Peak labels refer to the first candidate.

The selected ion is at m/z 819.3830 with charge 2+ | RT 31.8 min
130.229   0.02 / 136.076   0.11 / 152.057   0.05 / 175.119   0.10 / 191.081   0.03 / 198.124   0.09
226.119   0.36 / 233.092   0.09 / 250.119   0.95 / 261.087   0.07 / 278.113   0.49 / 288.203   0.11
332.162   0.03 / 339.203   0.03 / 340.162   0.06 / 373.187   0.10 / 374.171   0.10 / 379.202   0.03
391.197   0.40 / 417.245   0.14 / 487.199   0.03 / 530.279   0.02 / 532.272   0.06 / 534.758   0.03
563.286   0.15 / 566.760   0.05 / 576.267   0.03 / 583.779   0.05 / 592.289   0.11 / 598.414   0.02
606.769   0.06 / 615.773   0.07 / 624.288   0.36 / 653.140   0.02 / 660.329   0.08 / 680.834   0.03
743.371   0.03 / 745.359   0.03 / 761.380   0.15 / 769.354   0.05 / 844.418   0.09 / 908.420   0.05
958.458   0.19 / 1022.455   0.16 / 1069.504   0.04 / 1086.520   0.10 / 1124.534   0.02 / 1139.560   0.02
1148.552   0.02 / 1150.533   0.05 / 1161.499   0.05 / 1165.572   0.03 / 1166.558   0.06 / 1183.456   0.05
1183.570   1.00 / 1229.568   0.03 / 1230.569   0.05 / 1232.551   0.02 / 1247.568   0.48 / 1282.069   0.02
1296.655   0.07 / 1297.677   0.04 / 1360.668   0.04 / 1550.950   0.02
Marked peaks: 175.119 (y1 +R), 288.203 (y2 +L), 417.245 (y3 +E), 532.272 (y4 +D), 660.329 (y5 +Q), 761.380 (y6 +T), 908.420 (y7 +M(+15.99)), 1022.455 (y8 +N), 1247.568 (y10 +PQ), 624.288 (y10^2+), 680.834 (y11^2+ +L), 278.113 (b2 +NY), 391.197 (b3 +L), 743.371 (y6-H2O), 844.418 (y7-CH4SO), 958.458 (y8-CH4SO), 1086.520 (y9-CH4SO), 566.760 (y9-H2O^2+), 1183.570 (y10-CH4SO), 1229.568 (y10-H2O), 592.289 (y10-CH4SO^2+), 615.773 (y10-NH3^2+), 1296.655 (y11-CH4SO), 261.087 (b2-NH3), 373.187 (b3-H2O), 374.171 (b3-NH3), 250.119 (a2), 198.124 (int(PQ-CO)), 226.119 (int(PQ)), 339.203 (int(LPQ)), 340.162 (int(PQN)), 487.199 (int(PQNM(+15.99))), 136.076 (immonium Y)
Possible sequences:
  NYLPQNM(+15.99)TQDELR, confident, 99%
PTMs: oxidation on M7
Chemical formula: C68H108N20O25S
Monoisotopic mass: 1636.7515 Da
Share of listed intensity explained: 83%
Protein's organism: Homo sapiens
Precursor neutral mass: 1636.751 Da

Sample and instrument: Sample from Homo sapiens. Recorded for this sample: clinical group: histologically normal; time: adult; material: monocytes; extract: basic reversed-phase peptide fractionation; method: basic reversed-phase fractionation, LTQ Orbitrap Elite; fraction: 18. Ion dissociation was performed by HCD.